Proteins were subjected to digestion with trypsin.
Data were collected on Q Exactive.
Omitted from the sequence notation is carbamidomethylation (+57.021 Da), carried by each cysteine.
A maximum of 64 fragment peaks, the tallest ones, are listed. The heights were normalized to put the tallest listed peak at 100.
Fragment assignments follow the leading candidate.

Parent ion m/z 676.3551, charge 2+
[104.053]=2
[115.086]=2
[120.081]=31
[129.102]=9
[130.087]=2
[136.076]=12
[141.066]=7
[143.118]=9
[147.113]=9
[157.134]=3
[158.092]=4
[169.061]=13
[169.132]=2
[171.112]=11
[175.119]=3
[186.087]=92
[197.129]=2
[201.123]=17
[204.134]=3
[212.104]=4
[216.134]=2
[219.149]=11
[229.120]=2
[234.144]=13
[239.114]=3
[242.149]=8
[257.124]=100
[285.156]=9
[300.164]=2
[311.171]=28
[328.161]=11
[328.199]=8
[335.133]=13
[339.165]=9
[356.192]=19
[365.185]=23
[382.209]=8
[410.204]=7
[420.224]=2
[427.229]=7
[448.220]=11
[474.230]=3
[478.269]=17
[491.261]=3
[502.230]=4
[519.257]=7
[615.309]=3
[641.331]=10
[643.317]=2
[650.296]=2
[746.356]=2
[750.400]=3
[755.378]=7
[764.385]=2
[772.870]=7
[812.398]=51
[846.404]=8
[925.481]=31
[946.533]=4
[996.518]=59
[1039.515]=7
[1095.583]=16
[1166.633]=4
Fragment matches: 147.113 -> y1 +K | 234.144 -> y2 +S | 365.185 -> y3 +M | 478.269 -> y4 +L | 641.331 -> y5 +Y | 755.378 -> y6 +N | 812.398 -> y7 +G | 925.481 -> y8 +I | 996.518 -> y9 +A | 1095.583 -> y10 +V | 1166.633 -> y11 +A | 186.087 -> b2 +AN | 257.124 -> b3 +A | 356.192 -> b4 +V | 427.229 -> b5 +A | 129.102 -> y1-H2O | 130.087 -> y1-NH3 | 216.134 -> y2-H2O | 169.061 -> b2-NH3 | 239.114 -> b3-H2O | 339.165 -> b4-NH3 | 410.204 -> b5-NH3 | 158.092 -> a2 | 328.199 -> a4 | 143.118 -> int AV-CO | 171.112 -> int AV | 242.149 -> int AVA | 285.156 -> int NAV | 335.133 -> int GNY | 448.220 -> int IGNY | 104.053 -> Imm-M | 136.076 -> Imm-Y
Ranking:
- ANAVAIGNYLMSK (70%)
- ANAVALGNYLMSK (30%)